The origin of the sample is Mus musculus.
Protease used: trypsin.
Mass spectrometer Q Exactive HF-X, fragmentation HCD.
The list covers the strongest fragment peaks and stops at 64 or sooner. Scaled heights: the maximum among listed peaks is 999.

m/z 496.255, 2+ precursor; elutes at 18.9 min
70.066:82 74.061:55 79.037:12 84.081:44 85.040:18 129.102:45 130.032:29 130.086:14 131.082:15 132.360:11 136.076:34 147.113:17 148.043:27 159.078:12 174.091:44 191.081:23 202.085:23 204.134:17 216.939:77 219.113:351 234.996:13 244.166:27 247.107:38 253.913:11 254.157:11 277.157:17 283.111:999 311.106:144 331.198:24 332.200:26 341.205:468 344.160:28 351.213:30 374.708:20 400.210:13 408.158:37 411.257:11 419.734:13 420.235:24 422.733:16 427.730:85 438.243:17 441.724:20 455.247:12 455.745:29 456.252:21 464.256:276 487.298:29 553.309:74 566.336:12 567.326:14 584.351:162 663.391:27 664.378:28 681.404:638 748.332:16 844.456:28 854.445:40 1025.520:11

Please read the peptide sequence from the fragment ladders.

The 2+ precursor at m/z 496.255 corresponds to a neutral mass of 990.495 Da.

The y ladder begins at 19.018 (water plus a proton) and is read from the C-terminus:
y1 147.113: +128.095 = K
y2 244.166: +97.053 = P
y3 331.198: +87.032 = S
y4 487.298: +156.100 = R
y5 584.351: +97.053 = P
y6 681.404: +97.053 = P
Remainder from the last y ion to MH+: 310.10 = possibly M(+15.99) + Y

b series (read from the N-terminus; start 1.007, a proton):
b2 311.106: +310.099 = possibly M(+15.99) + Y
b3 408.158: +97.052 = P

These steps get as far as [gap 310.099]PPRSPK, leaving the gaps open.

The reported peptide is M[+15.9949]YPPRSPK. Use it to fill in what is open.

310.099 = M[+15.9949]Y (calculated 310.099)
Calculated mass 990.496 Da; observed 990.495 Da.

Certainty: 99%
Fragment annotation:
283.111	a2
681.404	y6
341.205	y6(2+)
464.256	p-CH4SO(2+)
584.351	y5
311.106	b2
70.066	imm. P
129.102	y1-H2O
84.081	imm. K-NH3
247.107	b2-CH4SO
408.158	b3
136.076	imm. Y
351.213	internal PPR
487.298	y4
664.378	y6-NH3
344.160	b3-CH4SO
244.166	y2
663.391	y6-H2O
332.200	y6-H2O(2+)
331.198	y3
147.113	y1
438.243	internal PPRS
422.733	y7(2+)
130.086	y1-NH3
567.326	y5-NH3
566.336	y5-H2O